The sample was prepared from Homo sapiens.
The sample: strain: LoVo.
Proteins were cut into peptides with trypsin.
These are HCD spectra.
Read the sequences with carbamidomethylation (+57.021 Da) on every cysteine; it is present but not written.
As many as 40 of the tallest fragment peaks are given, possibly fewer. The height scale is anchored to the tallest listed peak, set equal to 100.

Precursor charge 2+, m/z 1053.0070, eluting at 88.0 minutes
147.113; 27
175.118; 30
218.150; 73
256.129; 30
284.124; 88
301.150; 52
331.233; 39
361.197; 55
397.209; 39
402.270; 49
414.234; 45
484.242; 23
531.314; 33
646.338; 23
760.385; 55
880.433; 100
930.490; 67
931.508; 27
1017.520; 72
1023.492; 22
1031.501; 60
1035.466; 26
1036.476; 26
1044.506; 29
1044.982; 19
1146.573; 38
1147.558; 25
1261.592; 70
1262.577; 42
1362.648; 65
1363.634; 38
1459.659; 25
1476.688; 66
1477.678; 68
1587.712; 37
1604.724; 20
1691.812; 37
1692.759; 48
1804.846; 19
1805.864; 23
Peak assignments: y1+ = 147.113, y2+ = 218.150, y3+ = 331.233, y4+ = 402.270, y5+ = 531.314, y6+ = 646.338, y7+ = 760.385, y9+ = 930.490, y10+ = 1017.520, y11+ = 1146.573, y12+ = 1261.592, y13+ = 1362.648, y14+ = 1476.688, y15+ = 1604.724, y17+ = 1804.846, b2+ = 301.150, b3+ = 414.234, b13+ = 1459.659, y15-NH3+ = 1587.712, b2-NH3+ = 284.124, b3-NH3+ = 397.209, b4-NH3+ = 484.242, parent-NH3++ = 1044.506, y17+ isotope = 1805.864
Suggested sequence: [Carbamyl]-KELSQNTDESGLNDEAIAK - 99%
PTMs: carbamylation on the N-terminus; Elemental formula: C85H141N25O37; Calculated mass: 2103.9920 Da; Intensity explained: 62%; From protein: Replication factor C subunit 1 (RFC1, P35251); Position in protein: 187-205; Taxon: Homo sapiens; Measured neutral mass: 2103.999 Da; Stretches of unproven order: K1-E2, G11-L12